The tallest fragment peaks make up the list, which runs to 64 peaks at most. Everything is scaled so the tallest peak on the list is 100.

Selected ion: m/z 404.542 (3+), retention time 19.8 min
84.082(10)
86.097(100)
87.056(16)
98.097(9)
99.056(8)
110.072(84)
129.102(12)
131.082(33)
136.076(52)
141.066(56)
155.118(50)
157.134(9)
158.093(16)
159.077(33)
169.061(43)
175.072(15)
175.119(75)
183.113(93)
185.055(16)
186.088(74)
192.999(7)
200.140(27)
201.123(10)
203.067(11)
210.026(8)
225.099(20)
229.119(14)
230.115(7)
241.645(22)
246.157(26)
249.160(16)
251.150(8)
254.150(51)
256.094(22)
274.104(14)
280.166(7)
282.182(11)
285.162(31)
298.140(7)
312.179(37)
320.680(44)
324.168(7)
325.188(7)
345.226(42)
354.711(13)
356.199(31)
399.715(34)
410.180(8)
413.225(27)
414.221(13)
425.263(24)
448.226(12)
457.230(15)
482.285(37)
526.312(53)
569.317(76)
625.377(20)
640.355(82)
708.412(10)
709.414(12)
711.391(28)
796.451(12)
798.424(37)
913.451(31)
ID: ANLDSAASHVAR (prob. 0.99)
Mods: none; Calculated monoisotopic mass: 1210.6054 Da; Source protein: CN hydrolase domain-containing protein (FUG_LOCUS35042, A0A2H3FJA6); Species: Gibberella zeae; Neutral mass: 1210.604 Da; Order not shown by the fragments: A1-N2
Peak annotations:
84.082(10) (?)
86.097(100) (immonium L/I)
87.056(16) (immonium N)
98.097(9) (?)
99.056(8) (?)
110.072(84) (immonium H)
129.102(12) (?)
131.082(33) (int. SA-CO)
136.076(52) (?)
141.066(56) (int. SA-H2O)
155.118(50) (?)
157.134(9) (?)
158.093(16) (a2)
159.077(33) (int. SA)
169.061(43) (b2-NH3)
175.072(15) (int. DS-CO)
175.119(75) (y1)
183.113(93) (?)
185.055(16) (int. DS-H2O)
186.088(74) (b2)
192.999(7) (?)
200.140(27) (?)
201.123(10) (int. LD-CO)
203.067(11) (int. DS)
210.026(8) (?)
225.099(20) (int. SH)
229.119(14) (int. LD)
230.115(7) (int. SAA)
241.645(22) (y4++)
246.157(26) (y2)
249.160(16) (?)
251.150(8) (?)
254.150(51) (?)
256.094(22) (int. DSA-H2O)
274.104(14) (int. DSA)
280.166(7) (?)
282.182(11) (?)
285.162(31) (y5++)
298.140(7) (?)
312.179(37) (?)
320.680(44) (y6++)
324.168(7) (int. SHV)
325.188(7) (?)
345.226(42) (y3)
354.711(13) (?)
356.199(31) (y7++)
399.715(34) (y8++)
410.180(8) (?)
413.225(27) (?)
414.221(13) (?)
425.263(24) (?)
448.226(12) (y9-H2O++)
457.230(15) (y9++)
482.285(37) (y4)
526.312(53) (?)
569.317(76) (y5)
625.377(20) (?)
640.355(82) (y6)
708.412(10) (?)
709.414(12) (?)
711.391(28) (y7)
796.451(12) (?)
798.424(37) (y8)
913.451(31) (y9)

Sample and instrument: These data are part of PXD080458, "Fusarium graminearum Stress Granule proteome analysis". This sample is of Fusarium graminearum origin. Conditions of this sample: extract: stress granule-enriched fraction. The protease used was trypsin. The experiment used Q Exactive as its mass spectrometer.